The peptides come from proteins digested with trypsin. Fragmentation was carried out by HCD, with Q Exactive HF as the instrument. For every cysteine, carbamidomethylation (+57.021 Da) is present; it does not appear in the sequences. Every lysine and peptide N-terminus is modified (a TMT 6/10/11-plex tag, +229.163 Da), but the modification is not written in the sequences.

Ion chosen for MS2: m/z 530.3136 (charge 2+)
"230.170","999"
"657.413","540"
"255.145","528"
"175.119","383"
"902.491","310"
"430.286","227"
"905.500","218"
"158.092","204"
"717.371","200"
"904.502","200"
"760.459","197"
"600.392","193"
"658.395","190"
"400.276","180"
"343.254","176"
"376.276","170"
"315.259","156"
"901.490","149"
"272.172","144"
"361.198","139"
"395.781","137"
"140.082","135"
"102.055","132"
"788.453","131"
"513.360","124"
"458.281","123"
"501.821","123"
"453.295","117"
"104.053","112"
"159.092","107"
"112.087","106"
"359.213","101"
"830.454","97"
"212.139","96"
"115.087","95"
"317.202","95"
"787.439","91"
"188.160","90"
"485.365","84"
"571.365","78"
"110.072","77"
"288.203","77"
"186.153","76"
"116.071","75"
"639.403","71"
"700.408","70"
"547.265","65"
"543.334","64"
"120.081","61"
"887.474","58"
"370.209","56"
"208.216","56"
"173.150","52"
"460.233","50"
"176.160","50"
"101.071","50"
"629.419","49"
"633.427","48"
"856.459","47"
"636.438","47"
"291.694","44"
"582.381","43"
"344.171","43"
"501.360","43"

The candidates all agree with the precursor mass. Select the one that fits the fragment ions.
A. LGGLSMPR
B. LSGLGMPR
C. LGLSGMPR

C: LGLSGMPR. b and y ions with a match: 7 for A, 9 for B and 11 for C.

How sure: firm
Fragment assignments: 230.170 cleaved tag; 657.413 b5; 255.145 y2-NH3; 175.119 y1; 158.092 y1-NH3; 717.371 y7; 760.459 a6; 600.392 b4; 400.276 b2; 343.254 b1; 315.259 a1; 272.172 y2; 788.453 b6; 513.360 b3; 104.053 immonium M; 112.087 immonium R-NH3; 485.365 a3; 639.403 b5-H2O; 547.265 y5; 460.233 y4; 629.419 a5; 582.381 b4-H2O